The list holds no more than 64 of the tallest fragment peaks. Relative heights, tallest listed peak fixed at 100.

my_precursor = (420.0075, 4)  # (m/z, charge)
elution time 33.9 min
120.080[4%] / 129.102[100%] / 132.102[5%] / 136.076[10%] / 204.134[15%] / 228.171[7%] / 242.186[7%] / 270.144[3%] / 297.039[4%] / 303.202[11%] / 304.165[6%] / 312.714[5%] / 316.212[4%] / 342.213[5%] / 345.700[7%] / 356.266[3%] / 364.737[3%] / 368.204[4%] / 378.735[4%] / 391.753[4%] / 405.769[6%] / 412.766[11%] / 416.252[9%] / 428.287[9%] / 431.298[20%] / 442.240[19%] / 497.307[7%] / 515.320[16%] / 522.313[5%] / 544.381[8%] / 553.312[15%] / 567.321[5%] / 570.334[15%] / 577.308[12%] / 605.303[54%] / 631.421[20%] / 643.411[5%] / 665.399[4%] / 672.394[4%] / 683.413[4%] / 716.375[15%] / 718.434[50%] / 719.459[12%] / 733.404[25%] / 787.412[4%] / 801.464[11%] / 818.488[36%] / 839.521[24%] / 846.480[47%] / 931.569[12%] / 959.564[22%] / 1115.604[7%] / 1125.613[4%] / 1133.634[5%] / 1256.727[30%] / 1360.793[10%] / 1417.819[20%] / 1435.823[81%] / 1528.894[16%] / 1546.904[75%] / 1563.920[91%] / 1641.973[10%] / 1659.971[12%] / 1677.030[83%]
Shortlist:
1. LKGRLDYLSSLKVKG (98%)
Modified residues: none; Calculated monoisotopic mass: 1675.9985 Da; Mass error: +1.4 ppm; Share of listed intensity explained: 53%; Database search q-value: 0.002; Taxon: Homo sapiens; Precursor neutral mass: 1676.001 Da; Residues whose order the peaks leave open: G3-D6, K14-G15
Assignments:
1563.920  y(14)
1435.823  y(13)
1546.904  y(14)-NH3
718.434  y(7)
846.480  b(7)
818.488  a(7)
959.564  b(8)
431.298  y(4)
1417.819  y(13)-H2O
631.421  y(6)
442.240  int. GRLD
204.134  y(2)
931.569  a(8)
303.202  y(3)
136.076  imm(Y)
1360.793  y(12)-H2O
416.252  int. SSLK
428.287  int. SLKV
544.381  y(5)
1115.604  b(10)-H2O
228.171  int. KV
242.186  b(2)
567.321  b(10)^2
342.213  b(6)^2
1133.634  b(10)
316.212  y(6)^2
665.399  b(6)-H2O
683.413  b(6)
356.266  int. KVK

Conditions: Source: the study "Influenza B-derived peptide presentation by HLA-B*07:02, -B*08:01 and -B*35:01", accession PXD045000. The sample comes from Homo sapiens. Sample details: strain: C1R.B*07:02; material: B-lymphoblastoid cells; genotype: transfected with HLA-B*07:02; treatment: uninfected; extract: HLA class I peptides immunopurified with W6/32 antibody; fraction: pool 9. A protease was not used on the sample before the peptides were measured. The mass spectrometer used for acquisition was Q Exactive.